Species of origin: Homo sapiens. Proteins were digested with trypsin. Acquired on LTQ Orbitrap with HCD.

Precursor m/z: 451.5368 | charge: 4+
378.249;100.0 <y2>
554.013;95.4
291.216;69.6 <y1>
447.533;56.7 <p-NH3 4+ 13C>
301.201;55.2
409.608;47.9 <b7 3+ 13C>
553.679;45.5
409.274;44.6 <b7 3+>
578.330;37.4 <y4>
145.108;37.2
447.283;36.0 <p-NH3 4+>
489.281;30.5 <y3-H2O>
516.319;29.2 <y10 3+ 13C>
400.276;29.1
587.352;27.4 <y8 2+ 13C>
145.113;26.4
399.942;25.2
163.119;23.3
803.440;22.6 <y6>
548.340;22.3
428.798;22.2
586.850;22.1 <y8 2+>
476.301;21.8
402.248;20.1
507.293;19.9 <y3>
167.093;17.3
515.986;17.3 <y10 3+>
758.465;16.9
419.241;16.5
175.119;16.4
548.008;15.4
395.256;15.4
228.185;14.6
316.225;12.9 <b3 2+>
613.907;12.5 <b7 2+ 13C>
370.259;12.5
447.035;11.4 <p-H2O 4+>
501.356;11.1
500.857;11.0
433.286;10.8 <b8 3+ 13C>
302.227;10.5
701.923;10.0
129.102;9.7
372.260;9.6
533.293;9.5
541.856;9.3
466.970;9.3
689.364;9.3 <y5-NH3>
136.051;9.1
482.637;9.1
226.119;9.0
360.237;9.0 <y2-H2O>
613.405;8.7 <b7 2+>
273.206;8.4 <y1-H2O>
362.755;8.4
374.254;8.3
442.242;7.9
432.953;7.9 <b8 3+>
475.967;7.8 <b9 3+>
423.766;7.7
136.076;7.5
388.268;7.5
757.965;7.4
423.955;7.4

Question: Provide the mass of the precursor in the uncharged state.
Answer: Evaluating 4 × (m/z − 1.00728) gives 1802.118 Da.

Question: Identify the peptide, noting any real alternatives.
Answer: [iTRAQ4plex]-LTK[iTRAQ4plex]PK[iTRAQ4plex]PQAESK[iTRAQ4plex] - 99%

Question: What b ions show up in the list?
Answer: b3, b7, b8 and b9.

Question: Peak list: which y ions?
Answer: y1, y2, y3, y4, y6, y8 and y10.